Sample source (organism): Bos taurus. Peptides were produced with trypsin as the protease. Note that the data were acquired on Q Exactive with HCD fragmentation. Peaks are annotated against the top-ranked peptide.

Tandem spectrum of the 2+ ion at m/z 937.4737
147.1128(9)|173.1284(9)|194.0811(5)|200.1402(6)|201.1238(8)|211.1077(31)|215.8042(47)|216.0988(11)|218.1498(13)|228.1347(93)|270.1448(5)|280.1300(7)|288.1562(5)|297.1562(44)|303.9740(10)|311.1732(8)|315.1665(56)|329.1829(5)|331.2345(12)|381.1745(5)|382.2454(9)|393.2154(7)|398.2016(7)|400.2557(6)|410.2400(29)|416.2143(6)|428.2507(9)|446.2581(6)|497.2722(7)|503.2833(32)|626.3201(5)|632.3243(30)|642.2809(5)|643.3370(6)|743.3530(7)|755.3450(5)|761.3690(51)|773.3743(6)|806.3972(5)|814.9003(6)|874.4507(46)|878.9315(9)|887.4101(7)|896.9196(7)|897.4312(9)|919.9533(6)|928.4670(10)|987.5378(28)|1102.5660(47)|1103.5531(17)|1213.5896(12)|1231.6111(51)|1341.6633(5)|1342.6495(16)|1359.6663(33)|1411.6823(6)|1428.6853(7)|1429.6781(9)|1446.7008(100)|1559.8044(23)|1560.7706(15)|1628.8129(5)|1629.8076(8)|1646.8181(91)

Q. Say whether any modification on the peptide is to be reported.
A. No, none.

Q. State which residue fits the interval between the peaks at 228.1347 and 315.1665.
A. The gap amounts to 87.0318; the matching residue is serine (S) at residue mass 87.0320.

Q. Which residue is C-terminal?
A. Lysine, symbol K.

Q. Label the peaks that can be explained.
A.
147.1128 y1
218.1498 y2
331.2345 y3
446.2581 y4
503.2833 y5
632.3243 y6
761.3690 y7
874.4507 y8
987.5378 y9
1102.5660 y10
1231.6111 y11
1359.6663 y12
1446.7008 y13
1646.8181 y15
228.1347 b2
315.1665 b3
428.2507 b4
643.3370 b6
887.4101 b8
1428.6853 b13
201.1238 y2-NH3
743.3530 y7-H2O
1213.5896 y11-H2O
1341.6633 y12-H2O
1342.6495 y12-NH3
1429.6781 y13-NH3
1628.8129 y15-H2O
814.9003 y15-H2O²⁺
878.9315 y16-H2O²⁺
211.1077 b2-NH3
297.1562 b3-H2O
410.2400 b4-H2O
497.2722 b5-H2O
626.3201 b6-NH3
200.1402 a2
400.2557 a4
928.4670 precursor-H2O²⁺
216.0988 internal QS
270.1448 internal SLS-H2O
288.1562 internal SLS
311.1732 internal QSL-H2O
329.1829 internal QSL
416.2143 internal QSLS
1629.8076 y15-H2O+i

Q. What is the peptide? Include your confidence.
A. {"VQSLSQEDLLEEGDLAK": "99%"}

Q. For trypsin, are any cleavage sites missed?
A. Missed cleavages: none.